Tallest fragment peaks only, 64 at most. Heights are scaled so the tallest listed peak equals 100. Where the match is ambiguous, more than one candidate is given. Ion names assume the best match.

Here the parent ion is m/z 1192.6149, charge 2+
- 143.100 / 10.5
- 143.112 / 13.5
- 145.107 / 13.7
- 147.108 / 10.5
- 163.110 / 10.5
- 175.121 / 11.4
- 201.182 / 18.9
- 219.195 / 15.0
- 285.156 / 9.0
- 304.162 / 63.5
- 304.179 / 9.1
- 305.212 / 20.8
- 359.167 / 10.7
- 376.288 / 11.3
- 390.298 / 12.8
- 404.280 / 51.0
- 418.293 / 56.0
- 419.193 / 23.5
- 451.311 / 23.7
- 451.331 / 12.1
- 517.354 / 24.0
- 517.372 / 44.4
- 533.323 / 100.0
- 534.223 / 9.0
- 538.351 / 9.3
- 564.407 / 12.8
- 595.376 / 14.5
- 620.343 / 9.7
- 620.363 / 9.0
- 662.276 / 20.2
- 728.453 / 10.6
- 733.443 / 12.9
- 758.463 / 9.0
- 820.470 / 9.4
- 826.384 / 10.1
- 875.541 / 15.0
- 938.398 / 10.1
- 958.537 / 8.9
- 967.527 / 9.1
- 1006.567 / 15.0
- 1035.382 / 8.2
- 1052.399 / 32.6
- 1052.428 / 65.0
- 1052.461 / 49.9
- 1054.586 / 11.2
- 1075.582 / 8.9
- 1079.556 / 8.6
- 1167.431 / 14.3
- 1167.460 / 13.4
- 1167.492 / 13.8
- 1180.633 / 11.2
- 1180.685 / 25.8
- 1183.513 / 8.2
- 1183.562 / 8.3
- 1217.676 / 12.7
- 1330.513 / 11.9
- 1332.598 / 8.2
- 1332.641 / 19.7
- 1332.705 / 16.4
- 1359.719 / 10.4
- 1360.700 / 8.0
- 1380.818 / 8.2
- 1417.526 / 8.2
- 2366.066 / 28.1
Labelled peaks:
ion	m/z
y1	451.31
y2	564.41
y8	1180.69
b3	285.16
cleaved tag	305.21
Leading candidate: VANIESGGEFTVSSAEEIIK(+304.21) (confidence 45%)
Neutral mass: 2383.215 Da

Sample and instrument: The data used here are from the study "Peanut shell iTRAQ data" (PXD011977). The sample was obtained from Arachis hypogaea. The sample: run type: fraction series; material: shell; extract: high-pH reversed-phase peptide fraction; itraq channels: mixed treatment conditions. Proteins were cut into peptides with trypsin. Recorded on TripleTOF 5600.